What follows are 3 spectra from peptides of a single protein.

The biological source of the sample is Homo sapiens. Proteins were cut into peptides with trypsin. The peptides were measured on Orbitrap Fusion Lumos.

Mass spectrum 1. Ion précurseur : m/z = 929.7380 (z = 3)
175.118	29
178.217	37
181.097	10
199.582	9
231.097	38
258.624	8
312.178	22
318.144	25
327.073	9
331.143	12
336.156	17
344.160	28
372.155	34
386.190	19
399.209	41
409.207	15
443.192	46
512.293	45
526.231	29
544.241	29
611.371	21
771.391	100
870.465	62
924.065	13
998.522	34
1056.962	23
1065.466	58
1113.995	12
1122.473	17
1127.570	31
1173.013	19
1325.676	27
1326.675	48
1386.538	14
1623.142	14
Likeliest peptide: (pyro)-QPYATNPC(cam)KDNNGGC(cam)EQVC(cam)VLSHR - near certain, 99%
Peak annotations:
y1	175.118
a2	181.097
y2	312.178
internal YAT-H2O	318.144
internal YAT	336.156
a3	344.160
b3	372.155
y3	399.209
b4	443.192
y4	512.293
b5-H2O	526.231
b5	544.241
y6	771.391
y7	870.465
parent-NH3^3+	924.065
y8	998.522
y18-NH3^2+	1056.962
y18^2+	1065.466
y9	1127.570
y20^2+	1173.013

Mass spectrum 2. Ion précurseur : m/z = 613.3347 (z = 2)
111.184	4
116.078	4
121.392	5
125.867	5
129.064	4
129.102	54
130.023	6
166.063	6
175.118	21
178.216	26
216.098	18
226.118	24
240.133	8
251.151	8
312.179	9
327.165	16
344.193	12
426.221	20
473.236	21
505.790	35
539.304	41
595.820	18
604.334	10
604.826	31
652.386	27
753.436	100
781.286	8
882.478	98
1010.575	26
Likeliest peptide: TNKETIINHR - near certain, 99%
Peak annotations:
y1	175.118
b2	216.098
y2	312.179
b3-NH3	327.165
b3	344.193
y3	426.221
b4	473.236
y8^2+	505.790
y4	539.304
parent-H2O^2+	604.334
parent-NH3^2+	604.826
y5	652.386
y6	753.436
y7	882.478
y8	1010.575

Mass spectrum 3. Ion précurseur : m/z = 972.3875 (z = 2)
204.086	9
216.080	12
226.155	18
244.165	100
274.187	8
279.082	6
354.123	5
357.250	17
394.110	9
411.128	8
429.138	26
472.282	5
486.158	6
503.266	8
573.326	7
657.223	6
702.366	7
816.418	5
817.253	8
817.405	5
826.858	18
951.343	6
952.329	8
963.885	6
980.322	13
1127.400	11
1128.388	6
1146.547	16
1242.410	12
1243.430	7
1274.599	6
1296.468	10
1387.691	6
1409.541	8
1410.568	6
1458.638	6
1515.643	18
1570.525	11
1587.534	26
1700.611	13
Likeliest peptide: C(cam)MHGGNC(cam)YFDETDLPK - near certain, 99%
Peak annotations:
y2-H2O	226.155
y2	244.165
y3	357.250
b3-H2O	411.128
b3	429.138
y4	472.282
b4	486.158
y5	573.326
b6	657.223
y6	702.366
b7	817.253
y7	817.405
y14^2+	826.858
a8	952.329
parent-NH3^2+	963.885
b8	980.322
b9	1127.400
b10	1242.410
y12	1458.638
y13	1515.643
b13-NH3	1570.525
b13	1587.534
b14	1700.611

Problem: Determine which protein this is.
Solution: Low-density lipoprotein receptor-related protein 2 (LRP2, P98164).